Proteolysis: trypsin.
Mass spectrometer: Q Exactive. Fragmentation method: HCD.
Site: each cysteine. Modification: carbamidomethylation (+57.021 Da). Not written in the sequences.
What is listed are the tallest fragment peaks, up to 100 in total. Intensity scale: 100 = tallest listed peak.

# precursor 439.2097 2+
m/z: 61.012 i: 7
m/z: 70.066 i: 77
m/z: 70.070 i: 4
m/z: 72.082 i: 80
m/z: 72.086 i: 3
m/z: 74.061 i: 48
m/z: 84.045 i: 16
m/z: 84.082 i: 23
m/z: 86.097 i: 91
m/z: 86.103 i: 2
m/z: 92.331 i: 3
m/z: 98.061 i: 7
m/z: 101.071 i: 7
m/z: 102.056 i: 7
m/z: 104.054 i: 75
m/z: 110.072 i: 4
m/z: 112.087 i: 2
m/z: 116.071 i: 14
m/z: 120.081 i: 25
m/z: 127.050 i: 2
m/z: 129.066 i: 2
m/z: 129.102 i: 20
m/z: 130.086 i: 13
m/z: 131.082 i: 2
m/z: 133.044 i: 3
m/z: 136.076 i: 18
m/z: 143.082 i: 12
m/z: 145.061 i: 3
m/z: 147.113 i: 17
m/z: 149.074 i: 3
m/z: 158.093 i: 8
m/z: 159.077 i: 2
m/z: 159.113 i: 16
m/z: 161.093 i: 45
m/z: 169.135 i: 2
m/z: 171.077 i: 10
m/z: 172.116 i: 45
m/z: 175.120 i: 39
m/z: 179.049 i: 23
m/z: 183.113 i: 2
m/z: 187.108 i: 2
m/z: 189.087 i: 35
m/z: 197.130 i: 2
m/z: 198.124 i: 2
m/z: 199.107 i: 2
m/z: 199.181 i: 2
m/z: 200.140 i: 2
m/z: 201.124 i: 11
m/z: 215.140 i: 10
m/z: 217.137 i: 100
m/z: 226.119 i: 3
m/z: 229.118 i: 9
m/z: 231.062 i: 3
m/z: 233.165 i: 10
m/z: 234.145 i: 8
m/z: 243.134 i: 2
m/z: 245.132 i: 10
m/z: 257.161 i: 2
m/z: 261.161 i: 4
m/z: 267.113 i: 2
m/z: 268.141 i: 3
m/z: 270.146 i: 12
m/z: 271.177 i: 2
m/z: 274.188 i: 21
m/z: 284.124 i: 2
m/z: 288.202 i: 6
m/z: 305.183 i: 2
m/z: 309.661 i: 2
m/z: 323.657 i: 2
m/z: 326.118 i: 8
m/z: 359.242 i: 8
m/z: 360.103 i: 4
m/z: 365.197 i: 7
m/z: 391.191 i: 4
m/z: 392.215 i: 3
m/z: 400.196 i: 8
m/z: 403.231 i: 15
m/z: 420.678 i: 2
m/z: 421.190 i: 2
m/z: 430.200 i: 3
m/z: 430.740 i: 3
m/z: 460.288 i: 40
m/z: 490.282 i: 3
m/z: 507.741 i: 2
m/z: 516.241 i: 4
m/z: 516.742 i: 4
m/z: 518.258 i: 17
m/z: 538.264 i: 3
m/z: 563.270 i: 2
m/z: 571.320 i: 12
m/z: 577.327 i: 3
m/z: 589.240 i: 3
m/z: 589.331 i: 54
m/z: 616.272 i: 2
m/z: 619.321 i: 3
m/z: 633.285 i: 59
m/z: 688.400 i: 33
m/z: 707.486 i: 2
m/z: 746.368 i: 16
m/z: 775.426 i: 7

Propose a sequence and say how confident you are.
MIDDEVR (very high)

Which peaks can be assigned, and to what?
72.082 [V immonium] | 84.045 [E-H2O immonium] | 86.097 [L/I immonium] | 102.056 [E immonium] | 104.054 [M immonium] | 112.087 [R-NH3 immonium] | 158.093 [y1-NH3] | 175.120 [y1] | 217.137 [a2] | 245.132 [b2] | 257.161 [y2-NH3] | 274.188 [y2] | 360.103 [internal-DDE] | 403.231 [y3] | 430.200 [parent-H2O++] | 518.258 [y4] | 633.285 [y5] | 746.368 [y6]

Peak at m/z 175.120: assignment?
That's y1 at m/z 175.120, in other words the last residue (R), charge 1+.

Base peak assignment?
mz=217.137; ion=a2; description=the first 2 residues (MI), charge 1+, minus CO

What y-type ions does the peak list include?
y1, y2, y3, y4, y5 and y6.